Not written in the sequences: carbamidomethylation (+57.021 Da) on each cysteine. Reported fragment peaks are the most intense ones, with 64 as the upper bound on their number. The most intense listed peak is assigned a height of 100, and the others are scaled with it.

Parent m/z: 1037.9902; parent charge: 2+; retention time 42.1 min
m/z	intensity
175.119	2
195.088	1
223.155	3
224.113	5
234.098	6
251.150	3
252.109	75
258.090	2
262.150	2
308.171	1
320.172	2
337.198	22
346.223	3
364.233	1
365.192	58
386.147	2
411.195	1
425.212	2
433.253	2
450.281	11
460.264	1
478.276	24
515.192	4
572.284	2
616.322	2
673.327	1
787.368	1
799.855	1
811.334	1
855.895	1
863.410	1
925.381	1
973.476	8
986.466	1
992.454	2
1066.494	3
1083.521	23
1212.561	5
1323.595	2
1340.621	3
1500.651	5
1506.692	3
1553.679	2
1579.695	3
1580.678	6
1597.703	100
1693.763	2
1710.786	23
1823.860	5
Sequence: GGHILPCQEPAQNTFYSR
P(correct): 0.99
Could also be: none
Formula: C90H135N27O28S
Intensity explained: 94%
Bonds covered: 14 of 17
From protein: Sucrase-isomaltase, intestinal (SI, P14410)
Organism: Homo sapiens
Residues the ladder does not order: G1-H3, A11-Q12
Peaks accounted for: y13 1597.703; b3 252.109; b4 365.192; b5 478.276; y9 1083.521; y14 1710.786; a4 337.198; a5 450.281; y13-NH3 1580.678; b3-H2O 234.098; a3 224.113; y10 1212.561; y12 1500.651; y15 1823.860; int PCQE 515.192; int HI-CO 223.155; y13-H2O 1579.695; int HI 251.150; y11 1340.621; y9-NH3 1066.494; y14-NH3 1693.763; int PCQ 386.147; y4 572.284; y3 425.212; y11-NH3 1323.595; int PC 258.090; y2 262.150; y1 175.119; b9 992.454; b5-H2O 460.264; int PAQN 411.195; int GHI 308.171; y5 673.327; y14 2+ 855.895; int HIL 364.233; b8 863.410; y8 986.466; int GH 195.088; y6 787.368

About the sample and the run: Species: Homo sapiens. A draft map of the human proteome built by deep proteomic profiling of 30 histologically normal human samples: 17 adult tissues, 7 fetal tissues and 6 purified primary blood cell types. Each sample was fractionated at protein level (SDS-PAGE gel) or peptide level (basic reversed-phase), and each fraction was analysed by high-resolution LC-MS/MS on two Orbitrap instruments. Conditions of this sample: clinical group: histologically normal; time: fetal; material: gut; extract: basic reversed-phase peptide fractionation; method: basic reversed-phase fractionation, LTQ Orbitrap Elite; fraction: 07. Proteolytic enzyme: trypsin. Tandem mass spectra were obtained by HCD.